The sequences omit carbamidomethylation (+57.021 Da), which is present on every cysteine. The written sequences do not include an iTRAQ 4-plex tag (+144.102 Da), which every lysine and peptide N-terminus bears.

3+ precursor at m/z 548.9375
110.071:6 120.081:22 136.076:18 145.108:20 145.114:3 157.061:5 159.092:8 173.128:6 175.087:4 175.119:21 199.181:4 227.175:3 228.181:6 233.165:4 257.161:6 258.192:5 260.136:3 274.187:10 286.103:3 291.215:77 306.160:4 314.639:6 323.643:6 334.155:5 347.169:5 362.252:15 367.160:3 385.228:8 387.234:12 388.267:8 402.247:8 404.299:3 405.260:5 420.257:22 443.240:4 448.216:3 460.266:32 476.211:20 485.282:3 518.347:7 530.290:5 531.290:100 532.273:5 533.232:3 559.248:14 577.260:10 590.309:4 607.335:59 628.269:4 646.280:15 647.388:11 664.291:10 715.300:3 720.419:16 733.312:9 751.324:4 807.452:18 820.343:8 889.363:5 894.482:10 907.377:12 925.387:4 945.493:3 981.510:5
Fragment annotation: 175.119 (y1), 274.187 (y2), 460.266 (y3), 607.335 (y4), 720.419 (y5), 807.452 (y6), 894.482 (y7), 981.510 (y8), 260.136 (b1), 347.169 (b2), 476.211 (b3), 577.260 (b4), 664.291 (b5), 751.324 (b6), 925.387 (b8), 257.161 (y2-NH3), 443.240 (y3-NH3), 590.309 (y4-NH3), 559.248 (b4-H2O), 646.280 (b5-H2O), 733.312 (b6-H2O), 820.343 (b7-H2O), 907.377 (b8-H2O), 448.216 (a3), 306.160 (int FW-CO), 334.155 (int FW), 120.081 (imm F), 159.092 (imm W), 145.108 (whole tag)
Leading candidate: N[+0.9840]SETSSSSLFWVR
Confidence in the match: almost certain
Close rivals: none found
Elemental formula: C69[13C]3H109N18[15N]O25; Monoisotopic mass: 1643.7913 Da; Precursor mass error: -0.4 ppm; Share of listed intensity explained: 48%; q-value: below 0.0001; Organism: Mus musculus; Precursor neutral mass: 1643.791 Da; Residues whose order the peaks leave open: none

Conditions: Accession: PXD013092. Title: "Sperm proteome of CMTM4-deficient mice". Source organism: Mus musculus. Recorded for this sample: material: sperm; itraq mix: Cmtm4 knockout and wild type. Proteins were subjected to digestion with trypsin. Analysis was carried out on Q Exactive.